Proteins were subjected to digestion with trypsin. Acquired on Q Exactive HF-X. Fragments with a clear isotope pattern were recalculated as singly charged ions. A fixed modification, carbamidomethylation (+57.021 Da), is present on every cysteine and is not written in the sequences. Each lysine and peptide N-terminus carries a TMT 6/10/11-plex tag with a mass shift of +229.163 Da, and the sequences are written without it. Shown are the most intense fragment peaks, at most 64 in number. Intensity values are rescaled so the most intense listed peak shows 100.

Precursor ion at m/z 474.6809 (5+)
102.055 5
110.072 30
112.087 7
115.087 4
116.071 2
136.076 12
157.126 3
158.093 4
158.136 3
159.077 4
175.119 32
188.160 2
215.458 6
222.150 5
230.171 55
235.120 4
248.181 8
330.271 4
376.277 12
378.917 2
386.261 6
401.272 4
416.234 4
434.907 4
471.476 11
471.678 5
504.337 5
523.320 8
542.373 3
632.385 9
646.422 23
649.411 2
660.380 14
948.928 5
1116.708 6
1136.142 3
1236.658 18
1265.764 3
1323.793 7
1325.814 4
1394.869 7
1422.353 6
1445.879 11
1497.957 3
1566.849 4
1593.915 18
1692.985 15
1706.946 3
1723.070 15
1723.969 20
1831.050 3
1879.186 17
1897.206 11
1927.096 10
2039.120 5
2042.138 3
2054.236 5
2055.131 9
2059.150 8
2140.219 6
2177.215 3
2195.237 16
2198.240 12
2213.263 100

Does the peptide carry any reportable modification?
No modification to report.

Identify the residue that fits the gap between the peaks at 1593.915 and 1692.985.
The match is valine (V): gap 99.070, residue mass 99.068.

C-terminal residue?
It is arginine (R).

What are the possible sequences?
1) GRPHVKPTNYDKNR (prob. 99%)

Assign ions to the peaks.
230.17 [intact tag], 175.12 [y1], 110.07 [imm. H], 646.42 [y3], 1723.97 [b11], 1593.92 [y9], 1236.66 [y8], 1692.99 [y10], 660.38 [b4-NH3], 136.08 [imm. Y], 1445.88 [b9], 1927.10 [y12], 523.32 [b3-NH3], 112.09 [imm. R-NH3], 1116.71 [b6-NH3], 222.15 [b2 2+], 158.09 [y1-NH3], 1706.95 [b11-NH3]

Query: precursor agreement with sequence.
We calculate m/z 474.6812, so the error is -0.6 ppm.

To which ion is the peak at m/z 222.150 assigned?
That peak, m/z 222.150, is b2 2+: the first 2 residues (GR), charge 2+.

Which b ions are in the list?
b2, b9 and b11.